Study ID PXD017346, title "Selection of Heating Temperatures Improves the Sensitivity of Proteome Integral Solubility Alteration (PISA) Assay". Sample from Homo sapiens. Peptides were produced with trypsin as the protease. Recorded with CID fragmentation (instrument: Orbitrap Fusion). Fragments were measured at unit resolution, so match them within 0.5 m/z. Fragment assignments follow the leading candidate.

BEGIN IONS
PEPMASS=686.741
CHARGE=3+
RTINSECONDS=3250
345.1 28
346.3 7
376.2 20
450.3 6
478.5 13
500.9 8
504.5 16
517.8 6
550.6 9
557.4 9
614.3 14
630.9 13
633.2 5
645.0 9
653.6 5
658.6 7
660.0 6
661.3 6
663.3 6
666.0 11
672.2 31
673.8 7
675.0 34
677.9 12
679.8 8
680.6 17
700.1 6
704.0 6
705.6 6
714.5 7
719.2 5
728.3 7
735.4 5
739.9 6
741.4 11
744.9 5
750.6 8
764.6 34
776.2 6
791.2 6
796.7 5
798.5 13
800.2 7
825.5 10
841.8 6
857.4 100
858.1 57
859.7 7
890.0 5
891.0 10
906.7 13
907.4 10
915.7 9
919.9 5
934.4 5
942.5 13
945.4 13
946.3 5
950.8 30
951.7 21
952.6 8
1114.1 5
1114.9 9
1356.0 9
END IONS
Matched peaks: y3 +VAR = 345.1 | y7 = 741.4 | y8 +G = 798.5 | y9 +F = 945.4 | y13 = 1356.0 | b6²⁺ = 450.3 | b7²⁺ +T = 500.9 | b8²⁺ +I = 557.4 | b9²⁺ +F = 630.9 | b12²⁺ +GPI = 764.6 | b13²⁺ +A = 800.2 | b14²⁺ +D = 857.4 | b15²⁺ +V = 906.7 | b16²⁺ +A = 942.5 | y9 iso1 = 946.3
Match: (+229.16)-GFLRPVTIFGPIADVAR
Match probability: 99%
Competing matches: nothing close
Modified residues: a TMT 6/10/11-plex tag on the N-terminus
Calculated mass: 2057.1989 Da
Intensity explained: 35%
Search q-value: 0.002
Protein match: Tight junction protein 1 (TJP1, Q07157)
Position in protein: 642-658
Protein's organism: Homo sapiens
Precursor neutral mass: 2057.201 Da
Specificity: one end was not made by the enzyme
Order taken from the database: G1-R4, P5-V6, P11-I12